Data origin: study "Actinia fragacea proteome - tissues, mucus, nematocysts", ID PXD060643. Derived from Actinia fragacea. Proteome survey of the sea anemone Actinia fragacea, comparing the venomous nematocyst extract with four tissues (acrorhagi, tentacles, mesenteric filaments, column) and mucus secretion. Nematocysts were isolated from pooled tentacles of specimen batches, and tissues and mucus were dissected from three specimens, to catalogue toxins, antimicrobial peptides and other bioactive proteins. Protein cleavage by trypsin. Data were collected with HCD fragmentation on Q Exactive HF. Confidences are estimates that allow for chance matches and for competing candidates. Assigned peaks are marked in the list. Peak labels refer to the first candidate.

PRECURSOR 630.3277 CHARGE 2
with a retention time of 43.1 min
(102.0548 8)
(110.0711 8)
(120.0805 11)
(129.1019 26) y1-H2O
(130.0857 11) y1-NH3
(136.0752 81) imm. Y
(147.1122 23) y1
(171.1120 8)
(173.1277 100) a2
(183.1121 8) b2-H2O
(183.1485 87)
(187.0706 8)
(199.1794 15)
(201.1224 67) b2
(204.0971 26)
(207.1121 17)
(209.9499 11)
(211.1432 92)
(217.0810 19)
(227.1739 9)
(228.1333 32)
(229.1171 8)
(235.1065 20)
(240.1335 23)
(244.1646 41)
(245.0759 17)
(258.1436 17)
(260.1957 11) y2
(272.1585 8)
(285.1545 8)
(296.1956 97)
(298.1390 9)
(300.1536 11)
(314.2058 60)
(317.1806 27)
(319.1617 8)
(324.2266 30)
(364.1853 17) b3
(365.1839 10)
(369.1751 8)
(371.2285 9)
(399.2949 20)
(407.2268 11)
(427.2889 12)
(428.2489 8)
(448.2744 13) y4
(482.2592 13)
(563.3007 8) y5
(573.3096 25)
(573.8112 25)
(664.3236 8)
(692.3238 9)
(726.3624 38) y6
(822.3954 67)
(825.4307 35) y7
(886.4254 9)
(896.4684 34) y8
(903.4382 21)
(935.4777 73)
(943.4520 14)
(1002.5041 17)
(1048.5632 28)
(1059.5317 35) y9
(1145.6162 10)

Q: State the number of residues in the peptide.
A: It contains 11 residues.

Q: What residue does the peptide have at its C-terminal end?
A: The residue is lysine (K).

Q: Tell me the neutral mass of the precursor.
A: By the relation M = (m/z − 1.00728) × 2, M is 1258.641 Da.

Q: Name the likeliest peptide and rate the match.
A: SIYAVYDSTIK
Estimated probability: 99%
Looks chimeric with: IPIIGTEQYPK (2+), giving b2 = 211.1432 | y2 = 244.1646 | b3 = 324.2266 | y3 = 407.2268 | y5 = 664.3236 | y7 = 822.3954 | y8 = 935.4777 | y9 = 1048.5632 | y10 = 1145.6162